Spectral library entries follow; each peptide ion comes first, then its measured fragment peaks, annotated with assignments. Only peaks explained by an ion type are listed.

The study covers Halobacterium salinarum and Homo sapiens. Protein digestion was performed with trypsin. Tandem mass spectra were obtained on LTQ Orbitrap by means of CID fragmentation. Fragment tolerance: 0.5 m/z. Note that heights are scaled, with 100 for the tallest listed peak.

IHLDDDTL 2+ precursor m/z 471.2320
Mz 251.0 Int 1 <b2>
Mz 364.1 Int 2 <b3>
Mz 405.7 Int 14 <b7^2 or y7-18^2>
Mz 462.2 Int 100 <precursor-18^2>
Mz 709.2 Int 6 <b6>
Mz 710.2 Int 3 <b6 M+1>
Mz 792.2 Int 5 <b7-18>
Mz 810.2 Int 64 <b7>
Mz 811.2 Int 24 <b7 M+1>
Reliability: 0.99

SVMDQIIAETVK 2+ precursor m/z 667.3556
Mz 246.1 Int 4 <y2>
Mz 347.1 Int 31 <y3>
Mz 433.1 Int 5 <b4>
Mz 458.2 Int 5 <y4-18>
Mz 476.2 Int 66 <y4>
Mz 529.3 Int 3 <y5-18>
Mz 543.0 Int 11 <b5-18>
Mz 547.2 Int 78 <y5>
Mz 561.1 Int 12 <b5>
Mz 574.2 Int 100 <y10^2>
Mz 656.2 Int 29 <b6-18>
Mz 658.2 Int 48 <precursor-18^2>
Mz 660.3 Int 55 <y6>
Mz 773.4 Int 43 <y7>
Mz 787.1 Int 32 <b7>
Mz 858.3 Int 35 <b8>
Mz 859.1 Int 4 <b8 M+1>
Mz 901.3 Int 20 <y8>
Mz 969.3 Int 12 <b9-18>
Mz 987.2 Int 38 <b9>
Mz 999.5 Int 3 <y9-17>
Mz 1016.4 Int 45 <y9>
Mz 1070.3 Int 9 <b10-18>
Mz 1088.2 Int 10 <b10>
Mz 1147.4 Int 66 <y10>
Mz 1187.3 Int 11 <b11>
Reliability: 0.99

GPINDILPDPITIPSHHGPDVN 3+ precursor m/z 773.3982
Mz 480.1 Int 18 <b5-17 or y9^2>
Mz 497.2 Int 8 <b5>
Mz 592.2 Int 6 <b6-18>
Mz 593.1 Int 20 <b6-17>
Mz 594.1 Int 4 <b6-17 M+1>
Mz 610.1 Int 15 <b6>
Mz 692.3 Int 42 <y13^2>
Mz 723.3 Int 30 <b7>
Mz 724.3 Int 6 <b7 M+1>
Mz 789.8 Int 9 <y15-17^2 or y15-18^2>
Mz 798.3 Int 95 <y15^2>
Mz 846.4 Int 17 <y16-17^2 or y16-18^2>
Mz 854.9 Int 100 <y16^2>
Mz 911.4 Int 43 <y17^2>
Mz 935.2 Int 11 <b9>
Mz 936.1 Int 5 <b9 M+1>
Mz 959.4 Int 33 <y9>
Mz 960.4 Int 20 <y9 M+1>
Mz 969.0 Int 19 <y18^2>
Mz 1025.9 Int 38 <y19^2>
Mz 1044.0 Int 5 <b20^2>
Mz 1173.4 Int 5 <y11>
Reliability: 0.99

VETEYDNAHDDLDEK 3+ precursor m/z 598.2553
Mz 201.0 Int 3 <a2>
Mz 229.0 Int 7 <b2>
Mz 276.0 Int 9 <y2>
Mz 516.3 Int 16 <y13-18^3>
Mz 528.8 Int 3 <y9^2>
Mz 586.3 Int 25 <y10^2>
Mz 636.3 Int 6 <b11-18^2>
Mz 667.8 Int 13 <y11^2>
Mz 732.3 Int 9 <y12^2>
Mz 750.2 Int 28 <b13-18^2>
Mz 759.3 Int 8 <b13^2>
Mz 773.8 Int 6 <y13-18^2>
Mz 782.7 Int 100 <y13^2>
Mz 847.5 Int 8 <y14^2>
Reliability: 0.99